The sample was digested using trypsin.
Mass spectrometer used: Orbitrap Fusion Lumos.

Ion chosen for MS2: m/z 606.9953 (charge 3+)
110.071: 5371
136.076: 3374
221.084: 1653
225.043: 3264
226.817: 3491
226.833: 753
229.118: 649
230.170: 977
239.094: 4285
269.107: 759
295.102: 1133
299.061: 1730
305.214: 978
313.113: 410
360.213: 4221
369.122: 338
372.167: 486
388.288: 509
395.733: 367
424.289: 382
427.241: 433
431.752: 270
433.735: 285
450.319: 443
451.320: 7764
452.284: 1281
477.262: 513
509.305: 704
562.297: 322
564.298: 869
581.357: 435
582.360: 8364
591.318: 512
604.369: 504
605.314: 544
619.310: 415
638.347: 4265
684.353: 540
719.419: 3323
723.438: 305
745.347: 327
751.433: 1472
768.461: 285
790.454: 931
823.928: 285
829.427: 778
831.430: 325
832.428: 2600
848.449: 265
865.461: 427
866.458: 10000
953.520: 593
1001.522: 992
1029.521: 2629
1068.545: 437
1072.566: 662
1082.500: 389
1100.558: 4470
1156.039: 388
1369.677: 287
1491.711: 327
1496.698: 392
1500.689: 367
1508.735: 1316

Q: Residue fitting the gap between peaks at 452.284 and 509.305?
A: A difference of 57.021 is observed; it matches glycine (G), residue mass 57.021.

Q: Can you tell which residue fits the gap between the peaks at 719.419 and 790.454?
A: Gap: 71.035 | Match: alanine (A) | Residue mass: 71.037

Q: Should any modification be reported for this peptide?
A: Yes, this peptide carries a TMTpro tag on the N-terminus and a TMTpro tag on K10.

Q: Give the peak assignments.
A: 451.32 (y1), 582.36 (y2), 719.42 (y3), 360.21 (y3++), 790.45 (y4), 395.73 (y4++), 953.52 (y5), 477.26 (y5++), 1068.55 (y6), 591.32 (y7++), 684.35 (y9++), 452.28 (b1), 509.31 (b2), 638.35 (b3), 751.43 (b4), 866.46 (b5), 1029.52 (b6), 1100.56 (b7), 619.31 (b8++), 848.45 (b5-H2O), 424.29 (a1), 723.44 (a4), 1001.52 (a6), 1072.57 (a7), 229.12 (int. LD), 269.11 (int. HM), 372.17 (int. YAH), 110.07 (immonium H), 136.08 (immonium Y), 305.21 (tag ion)

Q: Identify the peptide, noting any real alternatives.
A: [+304.2071]-FGELDYAHMK[+304.2071] (99%)

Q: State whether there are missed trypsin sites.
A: The peptide contains none.

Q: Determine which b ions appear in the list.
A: b1, b2, b3, b4, b5, b6, b7 and b8.

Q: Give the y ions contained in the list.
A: y1, y2, y3, y4, y5, y6, y7 and y9.